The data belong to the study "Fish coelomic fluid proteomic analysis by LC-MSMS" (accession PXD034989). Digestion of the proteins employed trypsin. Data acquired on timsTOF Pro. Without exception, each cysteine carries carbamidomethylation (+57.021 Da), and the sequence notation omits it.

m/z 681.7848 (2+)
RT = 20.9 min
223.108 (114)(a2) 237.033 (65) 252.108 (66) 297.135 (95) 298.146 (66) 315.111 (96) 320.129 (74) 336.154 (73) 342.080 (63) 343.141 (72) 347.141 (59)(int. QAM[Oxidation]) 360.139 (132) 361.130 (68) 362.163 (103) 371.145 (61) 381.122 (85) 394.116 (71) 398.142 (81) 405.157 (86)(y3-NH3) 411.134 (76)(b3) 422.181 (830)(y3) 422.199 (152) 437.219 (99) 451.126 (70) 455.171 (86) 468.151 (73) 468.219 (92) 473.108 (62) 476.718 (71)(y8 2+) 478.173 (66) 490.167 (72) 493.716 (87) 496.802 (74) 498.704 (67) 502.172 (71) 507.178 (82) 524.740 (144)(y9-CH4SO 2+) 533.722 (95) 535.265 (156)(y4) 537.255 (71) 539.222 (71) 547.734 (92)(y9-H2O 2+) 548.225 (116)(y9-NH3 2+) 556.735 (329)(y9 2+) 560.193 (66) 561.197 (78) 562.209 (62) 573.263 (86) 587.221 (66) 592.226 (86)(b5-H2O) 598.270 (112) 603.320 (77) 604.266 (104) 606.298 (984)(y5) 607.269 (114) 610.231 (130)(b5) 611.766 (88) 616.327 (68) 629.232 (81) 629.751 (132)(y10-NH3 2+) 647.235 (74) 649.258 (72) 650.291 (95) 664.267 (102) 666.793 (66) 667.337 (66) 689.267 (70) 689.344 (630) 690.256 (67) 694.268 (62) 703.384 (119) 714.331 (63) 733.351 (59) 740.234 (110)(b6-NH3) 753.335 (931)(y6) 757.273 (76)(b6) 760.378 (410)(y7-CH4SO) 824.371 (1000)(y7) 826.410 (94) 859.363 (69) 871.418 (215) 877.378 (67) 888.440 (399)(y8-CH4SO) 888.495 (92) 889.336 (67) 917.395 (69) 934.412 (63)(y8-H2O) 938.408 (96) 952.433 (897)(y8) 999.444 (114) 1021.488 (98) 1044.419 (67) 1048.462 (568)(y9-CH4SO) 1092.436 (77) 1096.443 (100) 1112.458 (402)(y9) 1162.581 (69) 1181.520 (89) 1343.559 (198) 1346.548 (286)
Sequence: SYCQAM[Oxidation]ALSCR - 0.99
Molecular formula: C53H87N17O19S3 | Cleavages seen: 7 of 10 | Source protein: trypsin (cfi, A0A8D0DBK5) | Residues: 403-413 | Precursor neutral mass: 1361.555 Da